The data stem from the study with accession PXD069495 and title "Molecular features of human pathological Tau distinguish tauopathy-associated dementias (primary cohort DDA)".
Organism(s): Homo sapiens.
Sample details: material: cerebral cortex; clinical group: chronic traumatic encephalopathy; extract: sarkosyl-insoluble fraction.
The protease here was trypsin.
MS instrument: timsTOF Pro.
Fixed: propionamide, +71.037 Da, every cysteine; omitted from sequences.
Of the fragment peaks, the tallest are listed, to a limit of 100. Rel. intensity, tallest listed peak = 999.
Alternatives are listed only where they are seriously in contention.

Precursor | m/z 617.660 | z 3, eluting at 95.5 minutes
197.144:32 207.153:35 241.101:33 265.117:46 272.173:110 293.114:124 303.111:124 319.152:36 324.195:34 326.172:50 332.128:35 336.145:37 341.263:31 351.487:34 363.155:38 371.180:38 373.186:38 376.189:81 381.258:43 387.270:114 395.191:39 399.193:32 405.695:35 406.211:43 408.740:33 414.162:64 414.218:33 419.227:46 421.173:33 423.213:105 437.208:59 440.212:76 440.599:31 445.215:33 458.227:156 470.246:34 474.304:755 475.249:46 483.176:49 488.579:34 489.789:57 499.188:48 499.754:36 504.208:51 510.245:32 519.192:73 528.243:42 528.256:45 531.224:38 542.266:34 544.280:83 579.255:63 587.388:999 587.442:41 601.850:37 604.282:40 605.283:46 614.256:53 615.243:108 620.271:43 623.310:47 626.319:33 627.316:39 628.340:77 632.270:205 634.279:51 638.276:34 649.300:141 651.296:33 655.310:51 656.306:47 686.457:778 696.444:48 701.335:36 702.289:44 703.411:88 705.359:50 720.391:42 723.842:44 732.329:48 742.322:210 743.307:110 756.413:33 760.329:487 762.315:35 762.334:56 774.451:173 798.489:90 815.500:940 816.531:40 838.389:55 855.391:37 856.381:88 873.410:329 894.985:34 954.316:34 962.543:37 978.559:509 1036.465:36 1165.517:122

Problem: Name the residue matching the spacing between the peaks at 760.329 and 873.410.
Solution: The difference is 113.081, which corresponds to leucine or isoleucine (L/I), residue mass 113.084.

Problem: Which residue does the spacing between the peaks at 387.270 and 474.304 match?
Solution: Measured gap 87.034 versus residue mass 87.032: a match to serine (S).

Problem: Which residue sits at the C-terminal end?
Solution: Residue: arginine (R).

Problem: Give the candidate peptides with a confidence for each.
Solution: QLTDCQIYEVLSVIR
Probability: 0.99
Other contenders: none close

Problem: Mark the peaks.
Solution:
ion	m/z
y3 +VIR	387.27
y4 +S	474.30
y5 +L	587.39
y6 +V	686.46
y7 +E	815.50
y8 +Y	978.56
y8²⁺	489.79
b4	458.23
b5 +C	632.27
b6 +Q	760.33
b7 +I	873.41
b8 +Y	1036.47
b9 +E	1165.52
y10-NH3²⁺	601.85
b3-NH3	326.17
b4-H2O	440.21
b5-H2O	614.26
b5-NH3	615.24
b6-H2O	742.32
b6-NH3	743.31
b7-H2O	855.39
b7-NH3	856.38
a6	732.33
YE-CO internal	265.12
YE internal	293.11
CQ internal	303.11
LTDC internal	504.21
DCQI internal	531.22
CQIY internal	579.26

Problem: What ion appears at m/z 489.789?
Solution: Peak m/z 489.789 -> y8²⁺: the last 8 residues (YEVLSVIR), charge 2+.

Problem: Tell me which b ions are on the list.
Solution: b4, b5, b6, b7, b8 and b9.

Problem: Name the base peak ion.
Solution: The m/z 587.388 peak is y5, meaning the last 5 residues (LSVIR), charge 1+.